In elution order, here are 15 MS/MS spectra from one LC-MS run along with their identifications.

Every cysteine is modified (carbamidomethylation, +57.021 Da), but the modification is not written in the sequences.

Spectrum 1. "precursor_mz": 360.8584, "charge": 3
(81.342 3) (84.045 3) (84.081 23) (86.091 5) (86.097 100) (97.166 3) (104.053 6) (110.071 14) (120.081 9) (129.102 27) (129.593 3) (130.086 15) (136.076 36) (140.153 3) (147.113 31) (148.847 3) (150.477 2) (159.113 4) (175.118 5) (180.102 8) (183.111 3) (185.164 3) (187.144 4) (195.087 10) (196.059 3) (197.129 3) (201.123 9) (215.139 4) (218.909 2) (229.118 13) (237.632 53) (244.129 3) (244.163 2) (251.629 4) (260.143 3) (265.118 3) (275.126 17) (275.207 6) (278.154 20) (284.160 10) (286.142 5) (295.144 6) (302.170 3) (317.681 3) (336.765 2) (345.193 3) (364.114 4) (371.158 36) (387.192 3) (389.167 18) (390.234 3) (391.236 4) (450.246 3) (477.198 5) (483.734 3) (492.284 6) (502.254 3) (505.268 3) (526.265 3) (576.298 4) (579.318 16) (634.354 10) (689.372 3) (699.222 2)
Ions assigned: immonium K-NH3 (84.081), immonium L/I (86.097), immonium M (104.053), immonium H (110.071), y1-H2O (129.102), y1-NH3 (130.086), y1 (147.113), int(IS-H2O) (183.111), int(TI-CO) (187.144), b3^2+ (195.087), int(TI-H2O) (197.129), int(IS) (201.123), int(TI) (215.139), b4^2+ (251.629), y2-H2O (260.143), b2 (275.126), y2 (278.154), int(IST-H2O) (284.160), b5-H2O^2+ (286.142), b5^2+ (295.144), int(IST) (302.170), b3-H2O (371.158), b3 (389.167), y3 (391.236), y4 (492.284), b4 (502.254), y5 (579.318)
Ranked matches:
1. HHNISTIMK 99%
Modifications: none
Error: -1.1 ppm
Backbone bonds with an ion: 7 of 8
Measured neutral mass: 1079.553 Da

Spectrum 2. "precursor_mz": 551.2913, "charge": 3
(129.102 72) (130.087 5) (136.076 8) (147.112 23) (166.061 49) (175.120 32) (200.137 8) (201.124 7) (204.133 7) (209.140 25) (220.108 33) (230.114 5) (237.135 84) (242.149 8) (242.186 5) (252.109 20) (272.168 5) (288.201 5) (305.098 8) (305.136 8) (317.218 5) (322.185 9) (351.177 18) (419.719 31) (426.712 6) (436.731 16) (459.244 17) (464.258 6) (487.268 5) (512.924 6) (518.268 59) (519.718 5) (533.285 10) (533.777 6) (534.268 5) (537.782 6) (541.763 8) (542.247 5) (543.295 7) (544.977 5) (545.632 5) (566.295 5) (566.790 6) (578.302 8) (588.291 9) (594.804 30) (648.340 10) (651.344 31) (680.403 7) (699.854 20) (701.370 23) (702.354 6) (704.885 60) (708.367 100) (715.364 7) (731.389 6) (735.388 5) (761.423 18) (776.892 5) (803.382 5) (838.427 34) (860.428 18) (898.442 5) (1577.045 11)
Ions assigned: y1 (175.120), a2 (209.140), b2 (237.135), int(HN) (252.109), y2 (322.185), b3 (351.177), y6^2+ (419.719), y3 (459.244), b4 (464.258), y13^3+ (518.268), y8^2+ (537.782), y9^2+ (566.295), b6 (578.302), y4 (588.291), y10^2+ (594.804), y11^2+ (651.344), y12-NH3^2+ (699.854), y5 (701.370), y12^2+ (708.367), b7 (715.364), y13^2+ (776.892), y6 (838.427)
Ranked matches:
1. VHNLGGHVHLEHFR 99%
Modifications: none
Error: +1.8 ppm
Backbone bonds with an ion: 13 of 13
Measured neutral mass: 1650.852 Da

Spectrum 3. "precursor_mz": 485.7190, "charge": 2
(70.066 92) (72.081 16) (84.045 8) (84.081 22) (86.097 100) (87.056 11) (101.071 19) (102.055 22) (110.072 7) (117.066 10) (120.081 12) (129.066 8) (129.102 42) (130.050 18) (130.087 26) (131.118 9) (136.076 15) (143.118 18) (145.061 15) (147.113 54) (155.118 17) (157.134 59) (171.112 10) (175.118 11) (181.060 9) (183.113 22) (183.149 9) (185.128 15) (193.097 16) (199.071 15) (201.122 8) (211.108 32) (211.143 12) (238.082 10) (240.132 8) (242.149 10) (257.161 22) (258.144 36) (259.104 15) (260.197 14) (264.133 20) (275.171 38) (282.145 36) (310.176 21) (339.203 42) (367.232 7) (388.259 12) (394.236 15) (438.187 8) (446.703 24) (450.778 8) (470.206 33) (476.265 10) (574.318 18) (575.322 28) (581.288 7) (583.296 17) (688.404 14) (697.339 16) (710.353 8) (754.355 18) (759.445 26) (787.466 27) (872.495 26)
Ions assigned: immonium K-NH3 (84.081), immonium L/I (86.097), immonium N (87.056), a1 (102.055), y1-H2O (129.102), b1 (130.050), y1-NH3 (130.087), immonium Y (136.076), y1 (147.113), b2-H2O (199.071), int(SGN) (259.104), y2 (310.176), y3 (470.206), y4 (583.296), y5 (697.339), y6 (754.355)
Ranked matches:
1. (ac)-SSGNICYK 99%
Modifications: acetylation on the N-terminus
Error: +0.9 ppm
Backbone bonds with an ion: 7 of 7
Measured neutral mass: 969.423 Da

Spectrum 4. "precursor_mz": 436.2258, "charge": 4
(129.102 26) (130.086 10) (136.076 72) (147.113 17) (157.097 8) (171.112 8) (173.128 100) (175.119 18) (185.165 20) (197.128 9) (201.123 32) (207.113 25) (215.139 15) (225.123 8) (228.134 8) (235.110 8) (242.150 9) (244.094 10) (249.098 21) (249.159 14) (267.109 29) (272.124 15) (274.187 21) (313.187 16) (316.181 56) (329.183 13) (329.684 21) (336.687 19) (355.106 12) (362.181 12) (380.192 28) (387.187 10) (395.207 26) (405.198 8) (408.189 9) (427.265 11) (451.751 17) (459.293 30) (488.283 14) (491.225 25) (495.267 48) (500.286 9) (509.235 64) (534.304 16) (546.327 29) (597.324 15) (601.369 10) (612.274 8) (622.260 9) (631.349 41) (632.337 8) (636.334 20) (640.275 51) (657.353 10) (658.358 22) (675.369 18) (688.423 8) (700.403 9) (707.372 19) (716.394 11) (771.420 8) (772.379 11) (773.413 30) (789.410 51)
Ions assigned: y1-H2O (129.102), y1-NH3 (130.086), y1 (147.113), b2-H2O (249.098), b2 (267.109), int(PSK) (313.187), y6-H2O^2+ (329.183), b3-H2O (362.181), b3 (380.192), y7^2+ (395.207), y8^2+ (451.751), y4 (459.293), b4-H2O (491.225), y9^2+ (495.267), b4 (509.235), y5 (546.327), b5-H2O (622.260), b5 (640.275), y6-H2O (657.353), y6 (675.369), y7-NH3 (772.379), y7 (789.410)
Ranked matches:
1. EHLEMISLNESPSKK 99%
Modifications: none
Error: +1.4 ppm
Backbone bonds with an ion: 11 of 14
Measured neutral mass: 1740.874 Da
Further peaks fit a co-eluting peptide: VGDIVDVR [z=2] - b2 (157.097), y1 (175.119), b3 (272.124), y2 (274.187), y4 (488.283), y5 (601.369), y6 (716.394), y7 (773.413)

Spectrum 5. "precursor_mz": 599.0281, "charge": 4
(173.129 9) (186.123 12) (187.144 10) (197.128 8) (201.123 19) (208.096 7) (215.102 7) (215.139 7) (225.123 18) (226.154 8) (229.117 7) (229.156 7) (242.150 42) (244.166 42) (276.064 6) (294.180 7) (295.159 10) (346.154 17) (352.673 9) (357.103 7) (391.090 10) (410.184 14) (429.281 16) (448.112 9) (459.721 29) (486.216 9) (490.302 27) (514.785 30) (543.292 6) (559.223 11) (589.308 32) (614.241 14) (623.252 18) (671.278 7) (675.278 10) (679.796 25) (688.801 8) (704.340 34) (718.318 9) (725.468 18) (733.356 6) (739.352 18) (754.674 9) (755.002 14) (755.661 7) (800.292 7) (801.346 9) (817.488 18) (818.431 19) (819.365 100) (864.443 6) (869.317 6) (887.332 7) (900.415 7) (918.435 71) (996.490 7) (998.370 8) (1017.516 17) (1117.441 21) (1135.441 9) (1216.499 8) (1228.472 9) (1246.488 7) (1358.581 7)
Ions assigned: int(TV-CO) (173.129), int(GK) (186.123), int(TV) (201.123), int(VD) (215.102), b2-NH3 (225.123), y2-H2O (226.154), b2 (242.150), y2 (244.166), int(DC) (276.064), y5^2+ (295.159), int(CGK) (346.154), y6^2+ (352.673), int(DDC) (391.090), y7^2+ (410.184), y4 (429.281), int(DDCG) (448.112), y8^2+ (459.721), b4 (486.216), y5 (589.308), b11-H2O^2+ (679.796), b11^2+ (688.801), y6 (704.340), y7 (819.365), y8 (918.435), b11-H2O (1358.581)
Ranked matches:
1. IQEDMTHWSFTVVDDCGKPK 99%
Modifications: only the fixed ones
Error: +0.2 ppm
Backbone bonds with an ion: 9 of 19
Measured neutral mass: 2392.083 Da

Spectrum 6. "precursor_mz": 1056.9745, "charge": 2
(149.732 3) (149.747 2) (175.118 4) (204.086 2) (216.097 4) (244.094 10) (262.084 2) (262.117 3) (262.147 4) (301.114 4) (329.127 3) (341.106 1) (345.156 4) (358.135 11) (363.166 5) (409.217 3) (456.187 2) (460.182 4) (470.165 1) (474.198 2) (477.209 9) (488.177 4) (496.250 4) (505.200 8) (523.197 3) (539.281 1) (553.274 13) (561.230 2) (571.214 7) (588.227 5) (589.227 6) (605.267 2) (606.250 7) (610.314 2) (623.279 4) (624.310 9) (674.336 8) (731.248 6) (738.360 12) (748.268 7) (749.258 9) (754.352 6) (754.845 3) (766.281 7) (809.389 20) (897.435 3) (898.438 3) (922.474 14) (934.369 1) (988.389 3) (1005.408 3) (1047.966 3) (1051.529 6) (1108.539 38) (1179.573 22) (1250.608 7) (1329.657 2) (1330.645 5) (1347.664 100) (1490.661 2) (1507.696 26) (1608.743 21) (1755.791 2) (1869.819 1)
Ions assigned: y1 (175.118), a2 (216.097), b2 (244.094), int(TC) (262.084), int(GGF) (262.117), y2 (262.147), b3 (301.114), int(CPA) (329.127), b4-NH3 (341.106), b4 (358.135), int(GGFT) (363.166), y3 (409.217), a5 (477.209), b5-NH3 (488.177), y4 (496.250), b5 (505.200), int(PAAGEI) (539.281), y5 (553.274), b6-NH3 (589.227), b6 (606.250), y6 (624.310), y14^2+ (674.336), y7 (738.360), b7-H2O (748.268), b7-NH3 (749.258), y15^2+ (754.352), b7 (766.281), y8 (809.389), y9 (922.474), b9 (934.369), b10-NH3 (988.389), b10 (1005.408), precursor-H2O^2+ (1047.966), y11 (1108.539), y12 (1179.573), y13 (1250.608), y14-H2O (1329.657), y14-NH3 (1330.645), y14 (1347.664), y15-NH3 (1490.661), y15 (1507.696), y16 (1608.743), y17 (1755.791)
Ranked matches:
1. NEGGFTCPAAGEIANAGSFSR 99%
Modifications: only the fixed ones
Error: +0.7 ppm
Backbone bonds with an ion: 18 of 20
Measured neutral mass: 2111.934 Da

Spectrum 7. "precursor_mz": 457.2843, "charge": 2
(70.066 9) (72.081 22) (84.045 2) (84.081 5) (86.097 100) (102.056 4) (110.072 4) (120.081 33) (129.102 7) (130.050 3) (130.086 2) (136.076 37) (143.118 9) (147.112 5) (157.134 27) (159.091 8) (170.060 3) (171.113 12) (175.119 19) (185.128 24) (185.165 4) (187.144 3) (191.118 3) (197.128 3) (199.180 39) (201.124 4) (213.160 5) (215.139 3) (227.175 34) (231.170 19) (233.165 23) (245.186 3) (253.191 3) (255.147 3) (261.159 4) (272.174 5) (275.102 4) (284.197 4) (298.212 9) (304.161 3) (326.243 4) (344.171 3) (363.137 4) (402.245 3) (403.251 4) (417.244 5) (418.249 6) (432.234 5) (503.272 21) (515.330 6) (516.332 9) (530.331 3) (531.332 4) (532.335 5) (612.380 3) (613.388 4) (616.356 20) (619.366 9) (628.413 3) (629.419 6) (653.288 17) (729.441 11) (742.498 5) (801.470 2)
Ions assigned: immonium L/I (86.097), a2 (157.134), immonium W (159.091), y1 (175.119), b2 (185.128), b3 (298.212), y2-NH3 (344.171), y3 (432.234), y4 (503.272), y5 (616.356), y6 (729.441)
Ranked matches:
1. ALIIAAWR 98%
Modifications: none
Error: -0.5 ppm
Backbone bonds with an ion: 5 of 7
Measured neutral mass: 912.554 Da

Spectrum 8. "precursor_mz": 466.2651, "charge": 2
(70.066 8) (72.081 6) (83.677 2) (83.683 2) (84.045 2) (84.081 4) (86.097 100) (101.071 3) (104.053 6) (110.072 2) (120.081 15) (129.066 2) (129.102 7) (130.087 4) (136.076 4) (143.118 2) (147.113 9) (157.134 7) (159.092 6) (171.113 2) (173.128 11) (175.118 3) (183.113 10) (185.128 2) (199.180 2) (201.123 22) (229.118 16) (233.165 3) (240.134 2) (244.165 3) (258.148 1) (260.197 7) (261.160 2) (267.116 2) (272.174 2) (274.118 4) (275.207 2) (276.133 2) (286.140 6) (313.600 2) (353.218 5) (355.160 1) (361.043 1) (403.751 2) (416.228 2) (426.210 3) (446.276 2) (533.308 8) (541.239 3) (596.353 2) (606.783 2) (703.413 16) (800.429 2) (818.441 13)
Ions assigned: immonium K-NH3 (84.081), immonium L/I (86.097), y1-H2O (129.102), y1-NH3 (130.087), int(GL-CO) (143.118), y1 (147.113), immonium W (159.092), int(GL) (171.113), a2 (201.123), b2 (229.118), a3 (258.148), y2 (260.197), int(SW) (274.118), b3 (286.140), y3 (446.276), y4 (533.308), y6 (703.413), y7-H2O (800.429), y7 (818.441)
Ranked matches:
1. LDGLSWIK 99%
Modifications: none
Error: -2.0 ppm
Backbone bonds with an ion: 7 of 7
Measured neutral mass: 930.516 Da

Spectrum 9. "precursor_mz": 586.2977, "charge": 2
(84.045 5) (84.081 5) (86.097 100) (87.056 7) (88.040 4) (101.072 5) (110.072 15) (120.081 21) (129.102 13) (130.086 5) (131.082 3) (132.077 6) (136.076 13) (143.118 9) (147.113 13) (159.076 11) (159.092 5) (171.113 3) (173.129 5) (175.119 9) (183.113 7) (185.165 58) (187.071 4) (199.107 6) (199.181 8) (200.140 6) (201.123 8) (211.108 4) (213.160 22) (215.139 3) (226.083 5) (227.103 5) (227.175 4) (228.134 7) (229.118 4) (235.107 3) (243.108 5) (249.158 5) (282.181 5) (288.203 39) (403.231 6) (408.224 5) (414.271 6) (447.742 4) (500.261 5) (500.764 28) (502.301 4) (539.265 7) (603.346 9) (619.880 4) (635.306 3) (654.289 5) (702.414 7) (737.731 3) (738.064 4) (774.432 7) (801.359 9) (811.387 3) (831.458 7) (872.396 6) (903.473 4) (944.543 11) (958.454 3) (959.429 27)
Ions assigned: immonium K-NH3 (84.081), immonium L/I (86.097), immonium N (87.056), immonium D (88.040), immonium F (120.081), y1-H2O (129.102), y1-NH3 (130.086), int(SA-CO) (131.082), y1 (147.113), int(SA) (159.076), int(LS-CO) (173.129), int(LS-H2O) (183.113), a2 (185.165), int(LS) (201.123), b2 (213.160), b3-H2O (282.181), y3 (408.224), y4 (539.265), y5 (654.289), y6 (801.359), y7 (872.396), y8 (959.429)
Ranked matches:
1. VLSAFDMNFK 90%
Modifications: none
Error: +5.6 ppm
Backbone bonds with an ion: 7 of 9
Measured neutral mass: 1170.581 Da

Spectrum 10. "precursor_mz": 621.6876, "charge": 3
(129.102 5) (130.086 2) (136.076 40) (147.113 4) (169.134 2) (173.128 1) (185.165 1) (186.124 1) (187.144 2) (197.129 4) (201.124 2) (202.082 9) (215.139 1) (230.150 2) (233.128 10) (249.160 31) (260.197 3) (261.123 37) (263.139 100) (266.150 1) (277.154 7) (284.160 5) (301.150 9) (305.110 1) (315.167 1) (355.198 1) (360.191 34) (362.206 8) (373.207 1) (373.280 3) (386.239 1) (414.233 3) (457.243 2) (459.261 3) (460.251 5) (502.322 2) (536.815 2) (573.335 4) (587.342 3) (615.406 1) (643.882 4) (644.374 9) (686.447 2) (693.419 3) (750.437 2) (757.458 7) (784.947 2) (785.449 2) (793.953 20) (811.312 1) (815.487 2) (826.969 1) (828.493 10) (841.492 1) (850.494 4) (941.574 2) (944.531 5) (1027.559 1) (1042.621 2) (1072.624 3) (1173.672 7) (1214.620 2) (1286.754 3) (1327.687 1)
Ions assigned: y1-H2O (129.102), y1-NH3 (130.086), immonium Y (136.076), y1 (147.113), y3^2+ (187.144), a2 (249.160), y2 (260.197), b2 (277.154), int(SNV) (301.150), int(LSN) (315.167), y3 (373.280), int(LSNV) (414.233), y4 (502.322), y9^2+ (536.815), y10^2+ (587.342), y5 (615.406), y11^2+ (643.882), y6 (686.447), y12^2+ (693.419), y13^2+ (750.437), y14-H2O^2+ (784.947), y14-H2O^2+ isotope (785.449), y14^2+ (793.953), y7 (815.487), y15-H2O^2+ (841.492), y15^2+ (850.494), y8 (944.531), y9 (1072.624), y10 (1173.672), y11 (1286.754)
Ranked matches:
1. YLSNVITKEEALELLK 99%
Modifications: none
Error: +0.5 ppm
Backbone bonds with an ion: 15 of 15
Measured neutral mass: 1862.041 Da
Further peaks fit a co-eluting peptide: LSTIALALGVER [z=2] - b2 (201.124), y4 (460.251), y5 (573.335), y6 (644.374), y7 (757.458), y8 (828.493), y9 (941.574), y10 (1042.621)

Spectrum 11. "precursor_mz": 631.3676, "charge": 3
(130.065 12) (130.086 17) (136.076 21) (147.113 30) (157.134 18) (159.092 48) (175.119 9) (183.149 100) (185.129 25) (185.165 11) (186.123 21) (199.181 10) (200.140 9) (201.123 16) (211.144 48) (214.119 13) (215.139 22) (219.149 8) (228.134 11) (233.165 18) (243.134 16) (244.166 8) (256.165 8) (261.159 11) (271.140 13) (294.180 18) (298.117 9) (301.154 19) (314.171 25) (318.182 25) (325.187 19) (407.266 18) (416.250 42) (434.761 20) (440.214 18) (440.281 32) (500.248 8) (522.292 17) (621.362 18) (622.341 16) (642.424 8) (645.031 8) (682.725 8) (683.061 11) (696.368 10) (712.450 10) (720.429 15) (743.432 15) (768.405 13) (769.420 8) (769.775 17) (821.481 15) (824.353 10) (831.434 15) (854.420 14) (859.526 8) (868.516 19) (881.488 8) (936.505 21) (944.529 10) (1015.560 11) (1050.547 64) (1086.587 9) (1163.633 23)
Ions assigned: y1-NH3 (130.086), y1 (147.113), y5-H2O^2+ (256.165), b3 (271.140), y4 (416.250), y8^2+ (434.761), y6 (642.424), y8 (868.516)
Ranked matches:
1. VGNLTVVINNPELIPATK 90%
Modifications: none
Error: +1.6 ppm
Backbone bonds with an ion: 5 of 17
Measured neutral mass: 1891.081 Da

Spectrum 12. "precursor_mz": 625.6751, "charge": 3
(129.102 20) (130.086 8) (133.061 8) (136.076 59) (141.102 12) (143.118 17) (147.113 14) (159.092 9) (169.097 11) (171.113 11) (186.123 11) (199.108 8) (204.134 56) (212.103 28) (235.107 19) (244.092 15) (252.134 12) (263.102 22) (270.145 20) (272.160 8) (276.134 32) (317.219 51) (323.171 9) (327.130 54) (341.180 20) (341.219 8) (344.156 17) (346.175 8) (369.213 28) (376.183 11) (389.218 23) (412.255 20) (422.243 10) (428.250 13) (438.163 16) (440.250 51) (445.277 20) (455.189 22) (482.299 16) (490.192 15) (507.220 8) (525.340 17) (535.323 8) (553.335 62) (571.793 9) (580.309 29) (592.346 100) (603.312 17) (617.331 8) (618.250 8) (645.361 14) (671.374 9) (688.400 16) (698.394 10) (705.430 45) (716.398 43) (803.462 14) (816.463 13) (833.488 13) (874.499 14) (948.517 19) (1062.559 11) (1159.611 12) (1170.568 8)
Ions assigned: y1-H2O (129.102), y1-NH3 (130.086), immonium Y (136.076), a2 (141.102), int(AV-CO) (143.118), y1 (147.113), b2 (169.097), int(AV) (171.113), y2-H2O (186.123), int(PT) (199.108), y2 (204.134), int(PN) (212.103), int(DQ) (244.092), b3-H2O (252.134), b3 (270.145), int(TAV) (272.160), int(FQ) (276.134), y3 (317.219), b4-H2O (323.171), int(PND) (327.130), b4 (341.180), int(PTAV) (369.213), int(QIF) (389.218), a5 (412.255), b5-H2O (422.243), y4-NH3 (428.250), b5 (440.250), y4 (445.277), int(PNDQ) (455.189), int(PTAVI) (482.299), int(YPND) (490.192), a6 (525.340), b6-H2O (535.323), b6 (553.335), y10-NH3^2+ (571.793), y10^2+ (580.309), y5 (592.346), int(PTAVIY) (645.361), y6-NH3 (688.400), b7-H2O (698.394), y6 (705.430), b7 (716.398), y7-NH3 (816.463), y7 (833.488), y8 (948.517), y9 (1062.559), y10 (1159.611)
Ranked matches:
1. APTAVIYPNDQIFQIGK 99%
Modifications: none
Error: +5.2 ppm
Backbone bonds with an ion: 15 of 16
Measured neutral mass: 1874.003 Da

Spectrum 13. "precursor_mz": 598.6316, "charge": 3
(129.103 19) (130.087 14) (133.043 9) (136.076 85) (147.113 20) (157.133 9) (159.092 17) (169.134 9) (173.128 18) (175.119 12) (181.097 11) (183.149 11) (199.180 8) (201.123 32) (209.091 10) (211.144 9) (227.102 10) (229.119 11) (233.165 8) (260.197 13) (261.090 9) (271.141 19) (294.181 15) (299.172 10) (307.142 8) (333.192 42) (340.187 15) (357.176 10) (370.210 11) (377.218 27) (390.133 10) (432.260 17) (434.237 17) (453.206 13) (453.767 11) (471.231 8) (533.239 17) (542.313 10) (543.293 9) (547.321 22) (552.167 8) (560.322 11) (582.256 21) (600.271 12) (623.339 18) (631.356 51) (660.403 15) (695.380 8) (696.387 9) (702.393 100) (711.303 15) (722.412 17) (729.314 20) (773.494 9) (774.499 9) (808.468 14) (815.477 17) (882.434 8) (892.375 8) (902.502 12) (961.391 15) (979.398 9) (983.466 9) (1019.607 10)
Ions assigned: y1-H2O (129.103), y1-NH3 (130.087), immonium Y (136.076), y1 (147.113), immonium W (159.092), int(SI-CO) (173.128), int(PL-CO) (183.149), int(SI) (201.123), b2-H2O (209.091), int(PL) (211.144), b2 (227.102), int(ME) (261.090), int(AAQ) (271.141), int(AQV) (299.172), y2 (333.192), b3 (340.187), int(AAQV) (370.210), int(MEE) (390.133), y3 (432.260), b4 (471.231), y4-NH3 (543.293), y4 (560.322), b5-H2O (582.256), b5 (600.271), y5 (631.356), y6 (702.393), b6-H2O (711.303), b6 (729.314), y7 (815.477), b7 (892.375), y8 (902.502), b8-H2O (961.391)
Ranked matches:
1. EPLMEEYSIAAQVWK 99%
Modifications: none
Error: +1.3 ppm
Backbone bonds with an ion: 13 of 14
Measured neutral mass: 1792.873 Da

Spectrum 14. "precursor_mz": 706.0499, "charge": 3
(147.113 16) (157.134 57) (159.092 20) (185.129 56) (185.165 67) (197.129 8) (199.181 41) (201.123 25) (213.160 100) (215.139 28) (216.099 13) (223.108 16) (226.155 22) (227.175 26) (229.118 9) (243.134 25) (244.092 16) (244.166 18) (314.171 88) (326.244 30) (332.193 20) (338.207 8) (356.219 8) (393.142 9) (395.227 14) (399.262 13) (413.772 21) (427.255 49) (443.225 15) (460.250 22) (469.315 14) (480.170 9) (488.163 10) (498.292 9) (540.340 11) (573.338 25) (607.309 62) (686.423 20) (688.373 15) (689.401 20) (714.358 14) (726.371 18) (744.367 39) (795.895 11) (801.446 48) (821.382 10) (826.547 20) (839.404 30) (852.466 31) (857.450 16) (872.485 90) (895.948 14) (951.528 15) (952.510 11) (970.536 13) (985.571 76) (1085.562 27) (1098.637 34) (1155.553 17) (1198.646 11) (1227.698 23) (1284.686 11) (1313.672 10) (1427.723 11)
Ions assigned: y1 (147.113), a2 (185.165), b2 (213.160), b3 (326.244), int(YND) (393.142), y3 (395.227), int(SYND) (480.170), y5 (607.309), y12^2+ (714.358), y6 (744.367), y13^2+ (795.895), y14^2+ (839.404), y7 (857.450), y15^2+ (895.948), y8 (970.536), y9 (1085.562), y10 (1198.646), y11 (1313.672), y12 (1427.723)
Ranked matches:
1. VLILSYNDLDLIHPDTFK 99%
Modifications: none
Error: +1.3 ppm
Backbone bonds with an ion: 14 of 17
Measured neutral mass: 2115.128 Da

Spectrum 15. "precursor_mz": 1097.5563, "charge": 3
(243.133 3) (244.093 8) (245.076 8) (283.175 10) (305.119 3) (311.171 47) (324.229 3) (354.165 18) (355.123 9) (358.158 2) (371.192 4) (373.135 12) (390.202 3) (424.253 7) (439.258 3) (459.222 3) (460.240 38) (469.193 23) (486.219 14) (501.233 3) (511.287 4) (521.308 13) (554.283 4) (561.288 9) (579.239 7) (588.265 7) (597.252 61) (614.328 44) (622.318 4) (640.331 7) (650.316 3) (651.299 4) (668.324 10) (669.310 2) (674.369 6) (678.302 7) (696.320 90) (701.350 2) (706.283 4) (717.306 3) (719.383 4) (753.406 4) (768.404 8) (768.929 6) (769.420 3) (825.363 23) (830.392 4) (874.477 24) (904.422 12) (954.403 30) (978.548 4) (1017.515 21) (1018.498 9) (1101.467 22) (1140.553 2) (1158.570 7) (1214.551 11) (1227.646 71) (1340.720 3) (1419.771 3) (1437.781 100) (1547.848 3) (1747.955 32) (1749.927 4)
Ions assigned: int(IE) (243.133), int(DQ) (244.093), int(ED) (245.076), int(PNV) (311.171), int(IPI) (324.229), b3 (354.165), int(EDQ-H2O) (355.123), int(IED) (358.158), int(EDQ) (373.135), int(EFL) (390.202), int(LPNV) (424.253), int(PILD) (439.258), y4 (460.240), b4 (469.193), int(IEDQ) (486.219), int(PNVPI) (521.308), int(PILDD) (554.283), y5 (561.288), b5-H2O (579.239), b5 (597.252), y11^2+ (614.328), a6 (668.324), y6 (674.369), b6-H2O (678.302), b6 (696.320), y14^2+ (768.929), b7 (825.363), y16^2+ (874.477), y8 (904.422), b8 (954.403), y9 (1017.515), b9 (1101.467), b10 (1214.551), y11 (1227.646), y12 (1340.720), y13-H2O (1419.771), y13 (1437.781), y16 (1747.955)
Ranked matches:
1. (pyro)-QIEDQVEEFLESLPNVPIPILDDLTPSEK 99%
Modifications: cyclisation to pyroglutamate on the N-terminus
Error: -0.7 ppm
Backbone bonds with an ion: 18 of 28
Measured neutral mass: 3289.647 Da

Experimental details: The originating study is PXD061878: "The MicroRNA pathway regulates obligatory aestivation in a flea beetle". Organism of origin: Psylliodes chrysocephalus. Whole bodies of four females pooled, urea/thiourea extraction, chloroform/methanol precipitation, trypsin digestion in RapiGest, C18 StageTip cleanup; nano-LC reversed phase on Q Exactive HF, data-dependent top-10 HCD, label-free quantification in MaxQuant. Experimental condition: material: whole body, adult females (pool of 4). The protease here was trypsin. MS2 fragmentation method: HCD.